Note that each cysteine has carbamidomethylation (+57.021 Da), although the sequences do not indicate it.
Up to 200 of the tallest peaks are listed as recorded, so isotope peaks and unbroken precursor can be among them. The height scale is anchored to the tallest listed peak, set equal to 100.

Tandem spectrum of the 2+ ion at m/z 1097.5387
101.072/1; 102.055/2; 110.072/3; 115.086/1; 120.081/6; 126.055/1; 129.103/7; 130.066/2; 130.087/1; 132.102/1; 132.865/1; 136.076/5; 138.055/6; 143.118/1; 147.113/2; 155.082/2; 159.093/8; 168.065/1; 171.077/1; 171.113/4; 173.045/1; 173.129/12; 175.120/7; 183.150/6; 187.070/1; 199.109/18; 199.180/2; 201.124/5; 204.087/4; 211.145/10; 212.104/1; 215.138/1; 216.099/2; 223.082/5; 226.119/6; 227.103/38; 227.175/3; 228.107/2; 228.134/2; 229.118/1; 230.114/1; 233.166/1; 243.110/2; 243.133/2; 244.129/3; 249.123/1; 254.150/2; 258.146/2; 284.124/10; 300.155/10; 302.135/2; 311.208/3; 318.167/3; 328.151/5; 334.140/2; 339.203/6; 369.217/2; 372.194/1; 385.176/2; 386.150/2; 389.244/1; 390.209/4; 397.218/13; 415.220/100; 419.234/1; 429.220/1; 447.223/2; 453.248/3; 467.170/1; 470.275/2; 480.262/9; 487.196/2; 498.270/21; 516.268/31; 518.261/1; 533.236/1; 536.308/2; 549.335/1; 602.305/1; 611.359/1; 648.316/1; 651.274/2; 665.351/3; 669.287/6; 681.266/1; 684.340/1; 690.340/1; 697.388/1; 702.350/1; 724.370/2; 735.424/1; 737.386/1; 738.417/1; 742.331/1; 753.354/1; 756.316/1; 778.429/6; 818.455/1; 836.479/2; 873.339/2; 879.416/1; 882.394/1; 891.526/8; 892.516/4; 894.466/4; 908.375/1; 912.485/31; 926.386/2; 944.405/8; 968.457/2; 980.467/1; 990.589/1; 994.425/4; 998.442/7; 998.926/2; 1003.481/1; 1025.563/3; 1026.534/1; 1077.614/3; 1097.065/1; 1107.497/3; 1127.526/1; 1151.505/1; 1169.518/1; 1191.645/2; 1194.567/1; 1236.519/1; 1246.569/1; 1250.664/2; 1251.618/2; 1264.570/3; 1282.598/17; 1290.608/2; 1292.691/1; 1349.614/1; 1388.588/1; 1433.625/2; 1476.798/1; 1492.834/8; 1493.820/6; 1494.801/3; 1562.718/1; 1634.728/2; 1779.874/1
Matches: {"FDDKYSSTPGAIPLWTPEGI": 0.90}
Modified residues: none; Intensity explained: 61%; Neutral mass: 2193.063 Da; Stretches of unproven order: F1-Y5, S7-T8, P9-A11, P13-L14
Peaks accounted for:
  102.055 immonium E
  120.081 immonium F
  132.102 y1
  136.076 immonium Y
  155.082 internal PG
  159.093 immonium W
  171.113 y2-H2O
  183.150 internal IP-CO
  187.070 internal EG
  199.109 internal TP
  211.145 internal IP
  226.119 internal PGA
  227.103 internal PE
  228.107 internal PE 13C
  244.129 internal DK
  284.124 internal PEG
  300.155 y3-H2O
  318.167 y3
  328.151 internal TPE
  339.203 internal PGAI
  415.220 y4
  498.270 internal PLWT
  516.268 y5
  651.274 b5-H2O
  669.287 b5
  684.340 y6-H2O
  702.350 y6
  724.370 internal PLWTPE
  756.316 b6
  894.466 y8-H2O
  912.485 y8
  926.386 b8-H2O
  944.405 b8
  1003.481 b18²⁺
  1025.563 y9
  1151.505 b11-H2O
  1169.518 b11
  1250.664 y12
  1264.570 b12-H2O
  1282.598 b12
  1779.874 b16

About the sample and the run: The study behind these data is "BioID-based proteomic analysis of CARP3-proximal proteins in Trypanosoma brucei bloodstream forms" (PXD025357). Organism: Trypanosoma brucei. Sample details: material: cells; time: bloodstream form. Proteolysis: trypsin. Data were collected on Q Exactive. Note that fragments of known charge are reported as if singly charged.